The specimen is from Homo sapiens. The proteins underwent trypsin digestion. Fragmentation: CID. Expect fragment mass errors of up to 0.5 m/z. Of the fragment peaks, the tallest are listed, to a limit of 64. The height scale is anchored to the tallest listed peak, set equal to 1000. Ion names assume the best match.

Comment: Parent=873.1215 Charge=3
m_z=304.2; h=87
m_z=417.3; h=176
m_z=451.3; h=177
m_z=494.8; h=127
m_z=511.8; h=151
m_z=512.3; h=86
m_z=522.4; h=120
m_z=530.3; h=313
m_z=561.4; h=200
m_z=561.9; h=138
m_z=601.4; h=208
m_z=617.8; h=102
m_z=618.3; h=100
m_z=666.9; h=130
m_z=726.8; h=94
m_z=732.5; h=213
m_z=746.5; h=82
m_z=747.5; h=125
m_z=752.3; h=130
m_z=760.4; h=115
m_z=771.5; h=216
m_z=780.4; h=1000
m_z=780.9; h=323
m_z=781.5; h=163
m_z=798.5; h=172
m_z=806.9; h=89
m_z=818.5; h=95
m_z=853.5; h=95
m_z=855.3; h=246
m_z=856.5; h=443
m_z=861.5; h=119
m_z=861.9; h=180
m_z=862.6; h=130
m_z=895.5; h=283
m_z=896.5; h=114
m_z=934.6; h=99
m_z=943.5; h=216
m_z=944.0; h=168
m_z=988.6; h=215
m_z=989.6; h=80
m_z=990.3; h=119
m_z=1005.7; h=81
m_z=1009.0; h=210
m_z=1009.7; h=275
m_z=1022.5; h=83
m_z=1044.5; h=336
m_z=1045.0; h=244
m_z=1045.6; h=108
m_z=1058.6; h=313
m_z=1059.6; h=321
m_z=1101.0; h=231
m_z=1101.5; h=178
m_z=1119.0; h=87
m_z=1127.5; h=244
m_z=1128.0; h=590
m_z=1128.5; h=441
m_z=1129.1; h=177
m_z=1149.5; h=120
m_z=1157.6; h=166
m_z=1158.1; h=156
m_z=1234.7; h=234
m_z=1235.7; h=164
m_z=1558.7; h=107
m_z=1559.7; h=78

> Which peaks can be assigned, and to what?
y2 +ER at 304.2, y3 +I at 417.3, y4 +L at 530.3, y5 +A at 601.4, y6 +M at 732.5, y7 +Y at 895.5, y8 +Y at 1058.6, y13 at 1558.7, b4 at 747.5, b5 +A at 818.5, b7 +GL at 988.6, b8 +A at 1059.6, b11++ +GDT at 666.9, b14++ +NLY at 861.9, b15++ +Y at 943.5, b16++ +M at 1009.0, b17++ +A at 1044.5, b18++ +L at 1101.0, b19++ +I at 1157.6, b15-H2O++ at 934.6, y7 isotope at 896.5, b7 isotope at 989.6

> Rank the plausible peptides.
{"[TMTpro]-DIVDAGLAGDTNLYYMALIER": "very high, 99%"}

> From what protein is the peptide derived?
THO complex subunit 5 (THOC5, Q13769), residues 538 to 558.

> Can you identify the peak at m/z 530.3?
The signal at m/z 530.3 corresponds to y4, namely the last 4 residues (LIER), charge 1+.

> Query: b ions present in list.
b4, b5, b7, b8, b11, b14, b15, b16, b17, b18 and b19.

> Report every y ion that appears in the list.
y2, y3, y4, y5, y6, y7, y8 and y13.